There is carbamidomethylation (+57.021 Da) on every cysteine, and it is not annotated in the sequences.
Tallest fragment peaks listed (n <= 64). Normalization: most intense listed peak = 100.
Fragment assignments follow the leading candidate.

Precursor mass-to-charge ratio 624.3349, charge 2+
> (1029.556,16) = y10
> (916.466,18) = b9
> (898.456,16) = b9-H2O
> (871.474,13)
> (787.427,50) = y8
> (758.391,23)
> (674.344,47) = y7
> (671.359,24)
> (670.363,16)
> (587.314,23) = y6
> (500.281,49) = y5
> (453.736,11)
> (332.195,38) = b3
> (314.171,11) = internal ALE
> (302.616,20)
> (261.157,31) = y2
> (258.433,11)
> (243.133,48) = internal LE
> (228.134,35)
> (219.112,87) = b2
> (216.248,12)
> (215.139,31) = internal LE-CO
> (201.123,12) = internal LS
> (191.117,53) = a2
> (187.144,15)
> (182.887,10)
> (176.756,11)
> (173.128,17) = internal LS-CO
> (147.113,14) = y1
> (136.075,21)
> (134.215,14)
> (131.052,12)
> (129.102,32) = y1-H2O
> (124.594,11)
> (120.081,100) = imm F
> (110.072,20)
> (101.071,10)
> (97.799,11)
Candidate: FALELSSPAANK [confident]
Formula: C56H90N14O18
Matched intensity: 70%
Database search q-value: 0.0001
Protein: Aminopeptidase (ASPBRDRAFT_45582, A0A1L9UCC8)
Residues: 737-748
Stretches of unproven order: F1-A2, P8-A9

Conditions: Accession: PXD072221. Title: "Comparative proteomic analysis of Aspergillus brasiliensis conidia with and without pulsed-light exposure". Sample source (organism): Aspergillus brasiliensis CBS 101740. Proteins briefly migrated in SDS-PAGE, excised as a single band, cysteines alkylated, trypsin digested; label-free LC-MS/MS on a Q Exactive HF. Conditions of this sample: strain: CBS 101740; material: conidia; treatment: untreated control; dose: 0 J/cm2. The proteins were cleaved with trypsin. Source instrument: Q Exactive HF.